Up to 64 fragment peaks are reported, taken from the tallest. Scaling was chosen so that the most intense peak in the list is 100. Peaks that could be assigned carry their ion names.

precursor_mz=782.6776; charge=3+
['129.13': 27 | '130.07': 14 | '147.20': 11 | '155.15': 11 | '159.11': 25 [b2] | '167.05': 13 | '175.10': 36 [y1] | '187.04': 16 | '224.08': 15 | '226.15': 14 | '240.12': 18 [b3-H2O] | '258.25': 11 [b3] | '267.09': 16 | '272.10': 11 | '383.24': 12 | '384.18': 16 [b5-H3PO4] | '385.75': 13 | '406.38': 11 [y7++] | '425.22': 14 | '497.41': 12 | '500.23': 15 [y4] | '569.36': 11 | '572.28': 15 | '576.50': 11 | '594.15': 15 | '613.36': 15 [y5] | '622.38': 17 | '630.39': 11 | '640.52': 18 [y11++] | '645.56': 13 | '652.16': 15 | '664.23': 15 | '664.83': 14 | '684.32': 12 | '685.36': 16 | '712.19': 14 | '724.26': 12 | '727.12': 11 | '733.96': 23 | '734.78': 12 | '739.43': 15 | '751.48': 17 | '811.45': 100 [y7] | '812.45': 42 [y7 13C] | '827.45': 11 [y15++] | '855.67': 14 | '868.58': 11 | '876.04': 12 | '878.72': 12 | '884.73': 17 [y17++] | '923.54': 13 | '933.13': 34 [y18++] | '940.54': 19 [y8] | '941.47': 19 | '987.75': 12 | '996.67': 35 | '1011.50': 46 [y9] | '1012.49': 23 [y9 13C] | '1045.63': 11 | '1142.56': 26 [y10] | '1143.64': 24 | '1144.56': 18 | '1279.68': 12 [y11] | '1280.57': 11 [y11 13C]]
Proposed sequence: ASVGS(ph)PGGSSEAHMAEPTLSTHR (confident)
Mods: phosphorylation on S5 | Elemental formula: C92H149N30O38PS | Precursor mass error: +0.1 ppm | Bond coverage: 13 of 22 | Order not shown by the fragments: A1-S2, G4-S5, S9-A12, P17-T18, S20-H22

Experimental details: Sample origin: Mus musculus. Spectra were acquired on Orbitrap Fusion Lumos. Fragment m/z values are accurate only to about 0.5.